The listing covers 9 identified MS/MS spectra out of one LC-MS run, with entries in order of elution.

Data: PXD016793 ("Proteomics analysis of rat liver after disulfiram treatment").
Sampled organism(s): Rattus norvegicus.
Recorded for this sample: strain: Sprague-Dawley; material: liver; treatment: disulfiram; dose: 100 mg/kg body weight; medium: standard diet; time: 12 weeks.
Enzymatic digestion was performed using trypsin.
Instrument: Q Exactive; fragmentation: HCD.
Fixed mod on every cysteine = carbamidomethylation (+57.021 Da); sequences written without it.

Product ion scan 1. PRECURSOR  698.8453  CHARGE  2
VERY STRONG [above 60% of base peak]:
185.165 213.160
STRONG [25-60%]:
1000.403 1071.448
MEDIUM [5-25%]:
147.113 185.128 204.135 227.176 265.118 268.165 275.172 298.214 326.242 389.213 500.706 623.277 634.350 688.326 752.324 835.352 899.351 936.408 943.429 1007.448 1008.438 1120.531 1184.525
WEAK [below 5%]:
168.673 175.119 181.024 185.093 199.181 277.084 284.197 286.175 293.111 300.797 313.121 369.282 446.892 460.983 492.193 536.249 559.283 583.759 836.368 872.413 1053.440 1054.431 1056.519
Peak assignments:
147.113: y1 +K
204.135: y2 +G
275.172: y3 +A
389.213: y4 +N
536.249: y5 +M(+15.99)
623.277: y6 +S
752.324: y7 +E
899.351: y8 +M(+15.99)
1000.403: y9 +T
500.706: y9^2+
1071.448: y10 +A
1184.525: y11 +L
213.160: b2 +VL
326.242: b3 +L
559.283: y6-64
688.326: y7-64
936.408: y9-64
492.193: y9-17^2+
1007.448: y10-64
1053.440: y10-18
1054.431: y10-17
1120.531: y11-64
583.759: y11-18^2+
185.165: a2
185.128: int LA
199.181: int LL-28
227.176: int LL
268.165: int LAT-18
277.084: int M(+15.99)E
286.175: int LAT
298.214: int LLA
Interpretation: VLLATM(+15.99)ESM(+15.99)NAGK
Estimated confidence: 99%
Other candidates: -
Formula: C57H101N15O21S2; Monoisotopic mass: 1395.6738 Da; Precursor neutral mass: 1395.676 Da

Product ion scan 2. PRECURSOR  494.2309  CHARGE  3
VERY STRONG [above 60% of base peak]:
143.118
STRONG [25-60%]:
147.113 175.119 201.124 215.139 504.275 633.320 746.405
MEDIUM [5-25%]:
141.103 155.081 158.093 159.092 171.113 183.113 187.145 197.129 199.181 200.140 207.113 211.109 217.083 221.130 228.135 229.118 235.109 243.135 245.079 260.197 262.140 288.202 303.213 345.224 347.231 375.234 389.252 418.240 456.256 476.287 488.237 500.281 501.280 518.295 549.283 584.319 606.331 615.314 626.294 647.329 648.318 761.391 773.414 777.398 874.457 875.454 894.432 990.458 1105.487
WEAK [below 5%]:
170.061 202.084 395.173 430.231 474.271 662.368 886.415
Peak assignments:
175.119: y1 +R
303.213: y2 +K
418.240: y3 +D
549.283: y4 +M
662.368: y5 +L
777.398: y6 +D
158.093: y1-17
Interpretation: QAEM(+15.99)LDDLMDKR
Estimated confidence: 90%
Other candidates: -
Formula: C59H101N17O23S2; Monoisotopic mass: 1479.6698 Da; Precursor neutral mass: 1479.671 Da

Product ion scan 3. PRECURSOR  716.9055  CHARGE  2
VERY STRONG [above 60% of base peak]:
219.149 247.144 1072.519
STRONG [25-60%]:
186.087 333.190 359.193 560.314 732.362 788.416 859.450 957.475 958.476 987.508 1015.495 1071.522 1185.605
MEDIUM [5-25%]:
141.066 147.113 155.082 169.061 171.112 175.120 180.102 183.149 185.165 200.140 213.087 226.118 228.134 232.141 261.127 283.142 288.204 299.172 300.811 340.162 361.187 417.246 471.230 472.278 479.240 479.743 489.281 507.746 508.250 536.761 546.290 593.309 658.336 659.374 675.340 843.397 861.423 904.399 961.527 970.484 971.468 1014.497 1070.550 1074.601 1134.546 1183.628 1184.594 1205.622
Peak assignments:
147.113: y1 +K
359.193: y3 +PD
472.278: y4 +L
1205.622: y11
961.527: b9
1074.601: b10 +L
732.362: b7-17
Interpretation: KVGYTAEVLLPDK
Estimated confidence: 90%
Other candidates: -
Formula: C66H109N15O20; Monoisotopic mass: 1431.7973 Da; Precursor neutral mass: 1431.796 Da

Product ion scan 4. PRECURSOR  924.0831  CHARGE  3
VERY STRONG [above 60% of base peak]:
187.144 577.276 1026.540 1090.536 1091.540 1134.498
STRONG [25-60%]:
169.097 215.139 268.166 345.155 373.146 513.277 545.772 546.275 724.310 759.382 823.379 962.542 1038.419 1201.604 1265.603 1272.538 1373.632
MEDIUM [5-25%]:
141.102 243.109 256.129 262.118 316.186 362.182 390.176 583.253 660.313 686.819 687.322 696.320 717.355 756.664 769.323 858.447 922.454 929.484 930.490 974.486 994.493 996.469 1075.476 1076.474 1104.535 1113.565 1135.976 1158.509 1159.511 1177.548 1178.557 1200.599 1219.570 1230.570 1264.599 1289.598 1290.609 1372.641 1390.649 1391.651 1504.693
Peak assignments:
583.253: y4
769.323: y6 +AD
1038.419: y9 +GPD
1272.538: y11 +PH
1134.498: y22^2+
243.109: b3 +QGG
390.176: b4 +F
373.146: b4-17
1090.536: b12-18
1091.540: b12-17
545.772: b12-18^2+
546.275: b12-17^2+
1178.557: b13-17
362.182: a4
262.118: int GGF
268.166: int LPG
Interpretation: QGGFLPGGGSLHSAMTPHGPDADCFEK
Estimated confidence: 90%
Other candidates: -
Formula: C119H176N34O39S2; Monoisotopic mass: 2769.2275 Da; Precursor neutral mass: 2769.227 Da
Likely also present: TITSQWKEEDATLSSPAVVM(+15.99)PTM(+15.99)GR (3+, m/z 923.12): b2 215.139, b3 316.186, y5 577.276, b6 717.355, y6 724.310, y7 823.379, y8 922.454, y12 1264.599, b11 1289.598, b12 1390.649

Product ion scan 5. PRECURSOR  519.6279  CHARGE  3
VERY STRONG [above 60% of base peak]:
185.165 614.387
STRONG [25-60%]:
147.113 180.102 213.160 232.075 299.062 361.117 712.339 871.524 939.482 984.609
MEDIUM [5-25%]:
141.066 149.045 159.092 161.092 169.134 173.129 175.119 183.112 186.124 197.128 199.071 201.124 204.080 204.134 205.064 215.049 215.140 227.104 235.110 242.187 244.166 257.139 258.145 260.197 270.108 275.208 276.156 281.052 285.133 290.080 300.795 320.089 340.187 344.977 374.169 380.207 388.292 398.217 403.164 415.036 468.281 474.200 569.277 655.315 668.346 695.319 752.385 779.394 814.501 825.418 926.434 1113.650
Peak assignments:
147.113: y1 +K
275.208: y2 +K
388.292: y3 +L
614.387: y5 +PE
814.501: y7 +SL
871.524: y8 +G
984.609: y9 +L
1113.650: y10 +E
213.160: b2 +VI
668.346: b6-18
185.165: a2
258.145: int LGS
340.187: int LPE
361.117: int ACE
403.164: int CEL
468.281: int PELK
474.200: int IACE
Interpretation: VIACELGSLPELKK
Estimated confidence: 99%
Other candidates: -
Formula: C69H121N17O21S; Monoisotopic mass: 1555.8644 Da; Precursor neutral mass: 1555.862 Da

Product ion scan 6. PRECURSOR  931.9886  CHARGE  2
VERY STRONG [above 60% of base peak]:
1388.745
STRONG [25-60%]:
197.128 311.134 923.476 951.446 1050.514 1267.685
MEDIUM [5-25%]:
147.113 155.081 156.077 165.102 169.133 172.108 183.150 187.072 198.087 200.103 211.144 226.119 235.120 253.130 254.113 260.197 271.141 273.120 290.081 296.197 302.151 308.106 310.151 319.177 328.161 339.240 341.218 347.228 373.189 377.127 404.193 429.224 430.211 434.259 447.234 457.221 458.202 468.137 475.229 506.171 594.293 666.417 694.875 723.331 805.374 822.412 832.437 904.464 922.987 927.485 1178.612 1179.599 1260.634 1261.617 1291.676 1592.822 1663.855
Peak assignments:
147.113: y1 +K
260.197: y2 +L
347.228: y3 +S
434.259: y4 +S
594.293: y5 +C
723.331: y6 +E
822.412: y7 +V
951.446: y8 +E
1050.514: y9 +V
1178.612: y10 +K
1291.676: y11 +L
1388.745: y12 +P
694.875: y12^2+
1592.822: y14 +GF
1663.855: y15 +A
832.437: y15^2+
200.103: b2 +QA
271.141: b3 +A
328.161: b4 +G
475.229: b5 +F
805.374: y7-17
253.130: b3-18
254.113: b3-17
310.151: b4-18
311.134: b4-17
457.221: b5-18
458.202: b5-17
172.108: a2
447.234: a5
922.987: precursor-18^2+
923.476: precursor-17^2+
183.150: int PL-28
211.144: int PL
290.081: int EC
302.151: int GFP
339.240: int PLK
373.189: int AGFP
666.417: int PLKVEV
Interpretation: QAAGFPLKVEVECSSLK
Estimated confidence: 99%
Other candidates: -
Formula: C82H135N21O26S; Monoisotopic mass: 1861.9608 Da; Precursor neutral mass: 1861.963 Da

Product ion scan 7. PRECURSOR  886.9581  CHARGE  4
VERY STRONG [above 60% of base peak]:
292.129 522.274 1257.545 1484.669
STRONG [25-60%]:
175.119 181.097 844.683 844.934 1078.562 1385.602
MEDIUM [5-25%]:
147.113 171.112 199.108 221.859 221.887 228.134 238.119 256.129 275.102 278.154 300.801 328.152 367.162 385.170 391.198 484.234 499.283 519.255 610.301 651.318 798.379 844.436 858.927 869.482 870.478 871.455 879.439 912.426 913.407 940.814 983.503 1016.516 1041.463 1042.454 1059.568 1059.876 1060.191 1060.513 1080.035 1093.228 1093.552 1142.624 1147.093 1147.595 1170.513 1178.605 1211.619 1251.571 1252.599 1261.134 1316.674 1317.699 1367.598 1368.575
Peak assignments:
147.113: y1 +K
1142.624: y10
1316.674: y12 +SS
1078.562: y21^2+
1147.093: y22^2+ +H
1211.619: y23^2+ +E
1261.134: y24^2+ +V
1317.699: y25^2+ +L
983.503: y28^3+ +ENA
1016.516: y29^3+ +V
1093.228: y31^3+ +TE
844.436: y32^4+ +P
171.112: b2 +IG
844.683: y32^4+ 13C
844.934: y32^4+ 13C2
1147.595: y22^2+ 13C
Interpretation: IGPTEVENALVEHPAVSESAVVSSPDKDRGEVVK
Estimated confidence: 90%
Other candidates: -
Formula: C152H250N42O55; Monoisotopic mass: 3543.8057 Da; Precursor neutral mass: 3543.803 Da

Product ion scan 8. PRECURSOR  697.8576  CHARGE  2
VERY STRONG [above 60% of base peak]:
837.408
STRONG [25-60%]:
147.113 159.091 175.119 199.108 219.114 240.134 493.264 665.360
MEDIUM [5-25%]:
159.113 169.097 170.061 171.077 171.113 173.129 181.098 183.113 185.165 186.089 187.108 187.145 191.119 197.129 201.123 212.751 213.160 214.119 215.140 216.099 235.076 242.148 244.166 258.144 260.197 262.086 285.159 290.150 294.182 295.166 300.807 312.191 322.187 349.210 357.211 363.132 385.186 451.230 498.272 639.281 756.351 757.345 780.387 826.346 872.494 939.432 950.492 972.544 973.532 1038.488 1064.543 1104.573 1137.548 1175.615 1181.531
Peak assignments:
147.113: y1 +K
826.346: y7
939.432: y8 +L
1038.488: y9 +V
1137.548: y10 +V
258.144: b3 +GTV
357.211: b4 +V
240.134: b3-18
Interpretation: GTVVVLNMMESSK
Estimated confidence: 90%
Other candidates: -
Formula: C58H103N15O20S2; Monoisotopic mass: 1393.6945 Da; Precursor neutral mass: 1393.701 Da
Likely also present: M(+15.99)SQYLENM(+15.99)NIGDTIEFR (3+, m/z 698.31): y1 175.119, b2 235.076, y2 322.187, b3 363.132, y3 451.230, b5 639.281, y5 665.360, y6 780.387, y7 837.408, y8 950.492

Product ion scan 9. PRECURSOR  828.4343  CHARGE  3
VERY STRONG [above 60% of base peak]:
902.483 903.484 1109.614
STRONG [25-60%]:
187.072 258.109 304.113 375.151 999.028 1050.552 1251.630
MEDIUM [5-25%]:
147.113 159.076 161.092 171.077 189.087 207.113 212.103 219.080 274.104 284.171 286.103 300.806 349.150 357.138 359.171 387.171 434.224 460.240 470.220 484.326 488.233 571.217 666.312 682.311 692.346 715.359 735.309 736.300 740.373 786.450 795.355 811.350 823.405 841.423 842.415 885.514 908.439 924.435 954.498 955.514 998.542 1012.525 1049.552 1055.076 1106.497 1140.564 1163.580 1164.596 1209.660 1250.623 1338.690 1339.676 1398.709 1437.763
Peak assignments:
147.113: y1 +K
284.171: y2 +H
715.359: y6
1109.614: y10
998.542: y18^2+
1055.076: y19^2+ +L
189.087: b2 +TS
304.113: b3 +D
375.151: b4 +A
488.233: b5 +L
171.077: b2-18
286.103: b3-18
357.138: b4-18
470.220: b5-18
161.092: a2
460.240: a5
274.104: int SDA
Interpretation: TSDALSTVNLDEKPAIIASCLHK
Estimated confidence: 90%
Other candidates: -
Formula: C106H179N29O37S; Monoisotopic mass: 2482.2737 Da; Precursor neutral mass: 2482.281 Da
Likely also present: EGAFSNFPISEETVK (2+, m/z 827.90): b2 187.072, b3 258.109, y6 692.346, y8 902.483, y9 1049.552, y11 1250.623